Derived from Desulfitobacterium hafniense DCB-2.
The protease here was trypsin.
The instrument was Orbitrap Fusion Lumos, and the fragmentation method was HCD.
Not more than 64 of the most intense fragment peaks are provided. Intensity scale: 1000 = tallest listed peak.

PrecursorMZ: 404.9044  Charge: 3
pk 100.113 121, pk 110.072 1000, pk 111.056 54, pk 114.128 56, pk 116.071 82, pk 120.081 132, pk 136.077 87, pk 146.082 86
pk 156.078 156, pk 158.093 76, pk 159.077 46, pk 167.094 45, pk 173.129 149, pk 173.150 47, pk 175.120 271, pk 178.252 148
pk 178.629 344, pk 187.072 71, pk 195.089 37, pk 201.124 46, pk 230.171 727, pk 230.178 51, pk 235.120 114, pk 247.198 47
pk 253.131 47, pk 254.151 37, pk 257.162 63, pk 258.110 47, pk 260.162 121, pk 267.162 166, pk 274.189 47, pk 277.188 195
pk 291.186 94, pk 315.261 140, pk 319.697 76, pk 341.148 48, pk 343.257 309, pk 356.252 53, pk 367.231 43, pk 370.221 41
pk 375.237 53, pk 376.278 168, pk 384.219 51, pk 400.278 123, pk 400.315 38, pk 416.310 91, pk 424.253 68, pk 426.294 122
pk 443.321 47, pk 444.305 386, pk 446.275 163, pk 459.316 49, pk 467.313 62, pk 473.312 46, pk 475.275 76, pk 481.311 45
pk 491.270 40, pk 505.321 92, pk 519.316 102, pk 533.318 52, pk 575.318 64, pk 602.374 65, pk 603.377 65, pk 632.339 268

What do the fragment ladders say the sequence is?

With a charge of 3+, the precursor at m/z 404.9044 amounts to 1211.691 Da as a neutral molecule.

y ladder from the C-terminus, baseline water + proton = 19.018:
y1 175.120: +156.102 = R
y2 274.189: +99.069 = V
y3 375.237: +101.048 = T
y4 446.275: +71.038 = A
y5 575.318: +129.043 = a gap consistent with E
y6 632.339: +57.021 = G
Delta (MH+ - last y): 580.36 = residues left unassigned

From a start of one proton (1.007), the b ions read from the N-terminal end:
b1 343.257: +342.250 = L/I with the terminal +229.16
b2 444.305: +101.048 = T

Joining the ladders at b 444.305 and y 632.339: 137.06 = H

Combined: (tmt)-LTHG[gap 129.043]ATVR. These steps give only the mass of each gap. Leu and Ile weigh the same, so both are written L.

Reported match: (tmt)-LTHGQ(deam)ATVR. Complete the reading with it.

129.043 Da is Q(deam), whose residues add up to 129.043.
Peptide mass: 1211.683 Da (calculated).

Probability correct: 0.99
Marked peaks: 175.120 (y1), 274.189 (y2), 375.237 (y3), 446.275 (y4), 575.318 (y5), 632.339 (y6), 343.257 (b1), 444.305 (b2), 291.186 (b3++), 319.697 (b4++), 384.219 (b5++), 158.093 (y1-NH3), 257.162 (y2-NH3), 426.294 (b2-H2O), 315.261 (a1), 416.310 (a2), 159.077 (internal-GQ(deam)-CO), 167.094 (internal-HG-CO), 173.129 (internal-TV-CO), 187.072 (internal-GQ(deam)), 195.089 (internal-HG), 201.124 (internal-TV), 258.110 (internal-GQ(deam)A), 110.072 (imm H), 230.171 (whole tag)